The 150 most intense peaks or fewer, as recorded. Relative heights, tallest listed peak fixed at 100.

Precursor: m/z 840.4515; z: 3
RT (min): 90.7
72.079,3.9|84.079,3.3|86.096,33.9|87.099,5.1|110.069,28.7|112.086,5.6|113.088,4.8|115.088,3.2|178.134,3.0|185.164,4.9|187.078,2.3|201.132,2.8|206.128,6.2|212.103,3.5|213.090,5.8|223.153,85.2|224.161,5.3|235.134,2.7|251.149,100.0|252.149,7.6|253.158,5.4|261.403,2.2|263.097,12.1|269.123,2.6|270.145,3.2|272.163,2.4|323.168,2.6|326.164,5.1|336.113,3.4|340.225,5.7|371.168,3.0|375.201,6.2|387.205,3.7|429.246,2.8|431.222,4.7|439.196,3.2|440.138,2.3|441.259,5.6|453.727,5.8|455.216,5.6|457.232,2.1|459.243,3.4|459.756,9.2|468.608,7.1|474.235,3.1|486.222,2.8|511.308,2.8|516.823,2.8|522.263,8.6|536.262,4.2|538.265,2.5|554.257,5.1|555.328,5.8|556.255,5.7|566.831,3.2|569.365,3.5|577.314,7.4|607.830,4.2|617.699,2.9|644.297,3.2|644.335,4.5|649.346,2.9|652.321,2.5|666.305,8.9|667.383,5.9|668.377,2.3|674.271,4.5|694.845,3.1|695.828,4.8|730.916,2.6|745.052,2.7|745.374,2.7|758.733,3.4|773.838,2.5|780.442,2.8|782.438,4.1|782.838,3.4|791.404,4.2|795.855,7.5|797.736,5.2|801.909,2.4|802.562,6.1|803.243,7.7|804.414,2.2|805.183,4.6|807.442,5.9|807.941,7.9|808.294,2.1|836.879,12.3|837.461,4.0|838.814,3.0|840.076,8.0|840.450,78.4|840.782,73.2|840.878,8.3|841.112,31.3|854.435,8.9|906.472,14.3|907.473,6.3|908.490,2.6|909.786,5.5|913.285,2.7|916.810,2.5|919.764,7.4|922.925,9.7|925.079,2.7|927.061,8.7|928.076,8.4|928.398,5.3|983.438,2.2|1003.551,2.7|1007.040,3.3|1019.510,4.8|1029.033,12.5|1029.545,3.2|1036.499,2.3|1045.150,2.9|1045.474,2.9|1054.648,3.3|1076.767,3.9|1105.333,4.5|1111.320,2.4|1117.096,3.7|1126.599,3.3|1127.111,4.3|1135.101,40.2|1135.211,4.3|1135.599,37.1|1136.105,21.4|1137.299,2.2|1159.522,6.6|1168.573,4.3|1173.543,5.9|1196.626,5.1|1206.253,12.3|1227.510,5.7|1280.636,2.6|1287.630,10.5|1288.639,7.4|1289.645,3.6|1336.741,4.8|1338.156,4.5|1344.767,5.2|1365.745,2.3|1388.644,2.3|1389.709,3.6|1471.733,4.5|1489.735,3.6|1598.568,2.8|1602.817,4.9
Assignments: [(251.149, "b(2)"), (223.153, "a(2)"), (840.450, "precursor^3"), (840.782, "precursor^3 iso1"), (1135.101, "y(20)^2"), (1135.599, "y(20)^2 iso1"), (86.096, "imm. L/I"), (841.112, "precursor^3 iso2"), (110.069, "imm. H"), (1136.105, "y(20)^2 iso2"), (906.472, "y(8)"), (1287.630, "y(11)"), (522.263, "y(9)^2"), (807.941, "b(14)^2 iso1"), (1288.639, "y(11) iso1"), (907.473, "y(8) iso1"), (375.201, "y(3)"), (807.442, "b(14)^2"), (1173.543, "y(10)-NH3"), (112.086, "imm. R-NH3"), (87.099, "imm. L/I iso1"), (1602.817, "y(14)"), (1471.733, "y(13)-H2O"), (644.335, "y(11)^2"), (607.830, "b(11)-H2O^2"), (791.404, "y(7)-H2O"), (72.079, "imm. V"), (1489.735, "y(13)"), (1289.645, "y(11) iso2"), (1126.599, "y(20)-NH3^2"), (694.845, "y(12)^2"), (745.374, "y(13)^2"), (801.909, "y(14)^2"), (804.414, "b(7)"), (457.232, "internal-DLEV")]
Interpretation: HIPDLEVLITTPFHPAYVTAER, 0.90
Modifications: none; Formula: C117H179N29O33; Theoretical neutral mass: 2518.3220 Da; Precursor error: +4.2 ppm; Matched intensity: 56%; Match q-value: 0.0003; Measured neutral mass: 2518.333 Da

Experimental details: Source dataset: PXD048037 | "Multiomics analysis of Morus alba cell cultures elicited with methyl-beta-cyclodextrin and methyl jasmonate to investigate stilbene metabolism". organism=Morus alba. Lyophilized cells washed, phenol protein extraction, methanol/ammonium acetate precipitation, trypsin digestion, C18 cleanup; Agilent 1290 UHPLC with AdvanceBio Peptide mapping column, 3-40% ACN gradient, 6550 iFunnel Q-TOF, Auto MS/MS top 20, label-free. Recorded for this sample: material: suspension culture cells; extract: total protein, phenol extraction, tryptic digest; time: 72 h. The digestion used trypsin. Which instrument and fragmentation? 6550 iFunnel Q-TOF LC/MS and CID.